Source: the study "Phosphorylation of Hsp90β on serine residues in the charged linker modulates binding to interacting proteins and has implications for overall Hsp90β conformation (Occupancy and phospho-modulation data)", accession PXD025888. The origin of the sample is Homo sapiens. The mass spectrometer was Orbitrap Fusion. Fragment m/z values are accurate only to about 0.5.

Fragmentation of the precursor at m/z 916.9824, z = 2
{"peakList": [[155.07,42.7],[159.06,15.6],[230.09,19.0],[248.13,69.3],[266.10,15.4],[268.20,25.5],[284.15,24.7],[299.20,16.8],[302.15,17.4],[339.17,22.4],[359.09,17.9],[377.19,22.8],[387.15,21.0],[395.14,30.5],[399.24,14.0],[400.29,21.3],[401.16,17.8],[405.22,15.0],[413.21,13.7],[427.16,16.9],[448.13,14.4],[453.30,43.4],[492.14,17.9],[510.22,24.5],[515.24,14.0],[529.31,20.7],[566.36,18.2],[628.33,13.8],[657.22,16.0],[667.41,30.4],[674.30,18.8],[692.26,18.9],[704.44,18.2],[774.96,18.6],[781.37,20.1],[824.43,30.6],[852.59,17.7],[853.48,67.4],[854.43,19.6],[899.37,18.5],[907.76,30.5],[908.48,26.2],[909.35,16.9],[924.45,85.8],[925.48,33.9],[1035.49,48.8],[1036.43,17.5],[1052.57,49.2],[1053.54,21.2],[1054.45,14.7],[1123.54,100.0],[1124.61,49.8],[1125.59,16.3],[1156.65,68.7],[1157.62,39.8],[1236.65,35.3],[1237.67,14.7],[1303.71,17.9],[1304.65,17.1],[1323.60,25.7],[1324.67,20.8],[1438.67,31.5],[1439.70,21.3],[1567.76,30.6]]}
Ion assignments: 155.07 = y1 +K[Label:13C(6)15N(2)]; 268.20 = y2 +L; 339.17 = y3 +A; 453.30 = y4 +N; 566.36 = y5 +I; 667.41 = y6 +T; 853.48 = y8 +GE; 427.16 = y8^2+; 924.45 = y9 +A; 1052.57 = y10 +Q; 1123.54 = y11 +A; 1236.65 = y12 +L; 1323.60 = y13 +S; 1438.67 = y14 +D; 1567.76 = y15 +E; 852.59 = y16^2+ +K[Label:13C(6)15N(2)]; 266.10 = b2 +EK[Label:13C(6)15N(2)]; 395.14 = b3 +E; 510.22 = b4 +D; 781.37 = b7 +SLA; 1035.49 = y10-17; 248.13 = b2-18; 377.19 = b3-18; 492.14 = b4-18; 692.26 = b6-18; 907.76 = p-18^2+; 854.43 = y8 iso1; 925.48 = y9 iso1; 1036.43 = y10-17 iso1; 1053.54 = y10 iso1; 1124.61 = y11 iso1; 1237.67 = y12 iso1; 1324.67 = y13 iso1; 1439.70 = y14 iso1
Candidate sequences:
#1 EK[Label:13C(6)15N(2)]EDSLAQAGETINALK[Label:13C(6)15N(2)] - 99%
Modified residues: a heavy SILAC label on K2 and a heavy SILAC label on K17
Elemental formula: C64[13C]12H129N17[15N]4O30
Calculated mass: 1831.9498 Da
Precursor mass error: +0.2 ppm
Matched intensity: 65%
Bonds covered: 15 of 16
From protein: Mitotic spindle assembly checkpoint protein MAD1 (MAD1L1, Q9Y6D9)
Protein's organism: Homo sapiens
Neutral mass: 1831.950 Da